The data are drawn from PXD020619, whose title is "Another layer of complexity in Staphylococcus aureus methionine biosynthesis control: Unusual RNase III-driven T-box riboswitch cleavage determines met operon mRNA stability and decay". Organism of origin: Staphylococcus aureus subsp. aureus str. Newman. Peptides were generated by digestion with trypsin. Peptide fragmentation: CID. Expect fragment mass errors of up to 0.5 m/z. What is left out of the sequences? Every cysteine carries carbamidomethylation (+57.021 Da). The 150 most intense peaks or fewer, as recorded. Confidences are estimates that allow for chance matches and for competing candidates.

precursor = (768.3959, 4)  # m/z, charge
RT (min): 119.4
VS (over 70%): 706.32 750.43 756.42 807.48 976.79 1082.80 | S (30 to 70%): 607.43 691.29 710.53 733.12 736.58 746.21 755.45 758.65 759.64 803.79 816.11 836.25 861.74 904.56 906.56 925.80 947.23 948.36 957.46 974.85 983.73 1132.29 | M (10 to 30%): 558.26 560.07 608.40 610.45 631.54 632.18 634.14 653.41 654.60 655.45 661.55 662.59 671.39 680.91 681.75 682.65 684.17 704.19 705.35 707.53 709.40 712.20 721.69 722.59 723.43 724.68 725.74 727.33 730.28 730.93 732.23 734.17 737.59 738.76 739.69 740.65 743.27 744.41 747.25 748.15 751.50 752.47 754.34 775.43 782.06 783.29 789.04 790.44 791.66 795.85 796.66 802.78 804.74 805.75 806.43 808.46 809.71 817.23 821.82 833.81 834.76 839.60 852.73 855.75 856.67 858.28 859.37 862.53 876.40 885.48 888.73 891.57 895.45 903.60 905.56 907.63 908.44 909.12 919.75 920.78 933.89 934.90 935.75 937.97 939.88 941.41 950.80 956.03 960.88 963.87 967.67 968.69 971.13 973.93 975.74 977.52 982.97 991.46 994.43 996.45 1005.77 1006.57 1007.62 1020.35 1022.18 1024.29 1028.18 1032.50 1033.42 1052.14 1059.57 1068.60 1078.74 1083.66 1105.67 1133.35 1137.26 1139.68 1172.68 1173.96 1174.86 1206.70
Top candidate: KYLQEICAVDQDFVKNPDVTVEAFLK isolated at M+1 (0.85)
PTMs: only the fixed ones
Chemical formula: C139H217N33O43S
Backbone bonds with an ion: 10 of 25
Source protein: Elongation factor Ts (tsf, A6QGF7)
Location: 234-259
Taxon: Staphylococcus aureus
Precursor neutral mass: 3069.554 Da (M+1 peak)
Order taken from the database: K1-I6, C7-A8, D12-N16, P17-D18, E22-K26
Marked peaks:
y5: 607.43
y5+i: 608.40
y6: 706.32
b6: 775.43
y14(2+) or y21(3+): 803.79
y7: 807.48
y7+i: 808.46
y15(2+): 861.74
y8: 906.56
y8+i: 907.63
y16(2+): 925.80
b16(2+): 976.79
b8: 1006.57
b8+i: 1007.62
b18(2+): 1082.80
b9: 1105.67
b19(2+): 1132.29